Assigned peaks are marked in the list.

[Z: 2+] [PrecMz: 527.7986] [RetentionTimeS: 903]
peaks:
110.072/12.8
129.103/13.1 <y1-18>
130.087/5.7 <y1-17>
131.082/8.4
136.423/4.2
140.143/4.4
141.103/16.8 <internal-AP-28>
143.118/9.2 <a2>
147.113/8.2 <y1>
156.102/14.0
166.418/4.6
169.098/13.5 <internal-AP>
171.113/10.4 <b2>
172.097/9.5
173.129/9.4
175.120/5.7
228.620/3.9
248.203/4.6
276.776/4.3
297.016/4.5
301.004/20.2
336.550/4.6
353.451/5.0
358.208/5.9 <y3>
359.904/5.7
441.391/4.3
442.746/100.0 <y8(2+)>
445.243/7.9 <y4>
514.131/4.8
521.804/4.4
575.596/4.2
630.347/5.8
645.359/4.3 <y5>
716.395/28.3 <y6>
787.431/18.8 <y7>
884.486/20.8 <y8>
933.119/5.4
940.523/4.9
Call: VAPAAK(lac)SPNK 0.90
Chemical formula: C46H79N13O15
Precursor error: +0.7 ppm
Matched intensity: 62%
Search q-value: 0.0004
From protein: Large ribosomal subunit protein uL30 (LOC113208953, A0A6J1SL56)

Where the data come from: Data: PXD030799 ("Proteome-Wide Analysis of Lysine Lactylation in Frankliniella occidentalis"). The sample comes from Frankliniella sp. BIOUG14947-G11. Whole thrips ground in liquid nitrogen, urea lysis, TCA precipitation, trypsin digestion, anti-L-lactyllysine antibody immunoaffinity enrichment; nanoLC reversed-phase C18, 60 min gradient, Orbitrap data-dependent MS/MS (HCD). Protease used: trypsin. Spectra from Q Exactive HF, fragmentation method HCD.